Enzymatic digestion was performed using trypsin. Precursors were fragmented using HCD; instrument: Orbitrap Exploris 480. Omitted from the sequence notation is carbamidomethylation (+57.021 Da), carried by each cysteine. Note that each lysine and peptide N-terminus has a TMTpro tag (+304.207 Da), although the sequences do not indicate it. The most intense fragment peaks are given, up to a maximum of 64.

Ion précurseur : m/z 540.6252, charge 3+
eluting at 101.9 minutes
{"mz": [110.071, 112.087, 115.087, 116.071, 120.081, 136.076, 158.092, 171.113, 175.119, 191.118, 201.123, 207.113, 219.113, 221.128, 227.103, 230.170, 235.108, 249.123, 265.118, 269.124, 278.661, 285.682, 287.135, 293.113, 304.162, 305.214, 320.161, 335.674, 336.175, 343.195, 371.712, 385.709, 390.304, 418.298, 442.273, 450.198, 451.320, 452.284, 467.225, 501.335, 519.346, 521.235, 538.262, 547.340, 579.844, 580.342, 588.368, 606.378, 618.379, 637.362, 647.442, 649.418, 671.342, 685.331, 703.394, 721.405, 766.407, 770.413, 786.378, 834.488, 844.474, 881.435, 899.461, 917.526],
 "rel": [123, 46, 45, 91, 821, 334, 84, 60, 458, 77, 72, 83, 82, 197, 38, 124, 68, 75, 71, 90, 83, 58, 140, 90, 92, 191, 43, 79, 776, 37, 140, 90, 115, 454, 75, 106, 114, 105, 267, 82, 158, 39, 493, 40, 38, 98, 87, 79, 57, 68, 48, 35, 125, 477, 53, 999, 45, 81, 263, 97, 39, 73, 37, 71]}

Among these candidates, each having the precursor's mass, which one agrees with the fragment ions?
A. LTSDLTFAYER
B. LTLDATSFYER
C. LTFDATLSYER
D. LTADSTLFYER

Answer: A

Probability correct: 0.99
Identified fragments:
- 721.405: b4
- 120.081: Imm-F
- 538.262: y4
- 685.331: y5
- 175.119: y1
- 418.298: b1
- 136.076: Imm-Y
- 467.225: y3
- 786.378: y6
- 221.128: TF-CO internal
- 305.214: intact tag
- 519.346: b2
- 287.135: y2-NH3
- 390.304: a1
- 450.198: y3-NH3
- 834.488: b5
- 304.162: y2
- 293.113: YE internal
- 588.368: b3-H2O
- 158.092: y1-NH3
- 207.113: AY-CO internal
- 219.113: FA internal
- 501.335: b2-H2O
- 606.378: b3
- 191.118: FA-CO internal
- 249.123: TF internal
- 265.118: YE-CO internal
- 917.526: b6-H2O
- 235.108: AY internal
- 703.394: b4-H2O
- 112.087: Imm-R-NH3
- 320.161: TFA internal
- 521.235: y4-NH3
- 899.461: y7